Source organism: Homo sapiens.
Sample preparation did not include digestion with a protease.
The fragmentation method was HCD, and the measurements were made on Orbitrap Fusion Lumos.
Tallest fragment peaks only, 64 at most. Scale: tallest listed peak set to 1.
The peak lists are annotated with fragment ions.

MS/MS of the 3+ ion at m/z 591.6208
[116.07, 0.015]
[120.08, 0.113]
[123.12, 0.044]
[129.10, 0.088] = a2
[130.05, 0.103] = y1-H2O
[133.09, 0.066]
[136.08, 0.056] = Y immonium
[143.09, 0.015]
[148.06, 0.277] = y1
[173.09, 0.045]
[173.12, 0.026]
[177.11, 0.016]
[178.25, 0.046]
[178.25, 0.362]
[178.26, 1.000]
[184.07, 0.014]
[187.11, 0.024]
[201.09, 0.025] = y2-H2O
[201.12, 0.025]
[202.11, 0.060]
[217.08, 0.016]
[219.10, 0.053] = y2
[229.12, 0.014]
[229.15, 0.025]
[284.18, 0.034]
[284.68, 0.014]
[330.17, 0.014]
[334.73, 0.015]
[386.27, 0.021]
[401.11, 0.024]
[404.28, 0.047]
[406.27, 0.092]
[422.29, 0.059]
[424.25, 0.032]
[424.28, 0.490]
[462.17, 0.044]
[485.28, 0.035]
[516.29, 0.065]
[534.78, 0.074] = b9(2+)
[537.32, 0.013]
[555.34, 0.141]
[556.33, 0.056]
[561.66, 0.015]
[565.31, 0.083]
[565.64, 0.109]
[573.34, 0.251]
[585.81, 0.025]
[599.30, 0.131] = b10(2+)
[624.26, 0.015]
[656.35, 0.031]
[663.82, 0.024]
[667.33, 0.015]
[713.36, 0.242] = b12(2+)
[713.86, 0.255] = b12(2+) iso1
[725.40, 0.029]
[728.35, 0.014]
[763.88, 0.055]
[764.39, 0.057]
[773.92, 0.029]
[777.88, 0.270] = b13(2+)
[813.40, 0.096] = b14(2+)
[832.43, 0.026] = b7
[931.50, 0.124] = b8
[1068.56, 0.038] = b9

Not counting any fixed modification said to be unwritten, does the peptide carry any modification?
No, none to report.

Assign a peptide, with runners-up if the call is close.
#1 VGDYRQLVHELDEAE (0.99)

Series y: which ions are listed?
y1 and y2.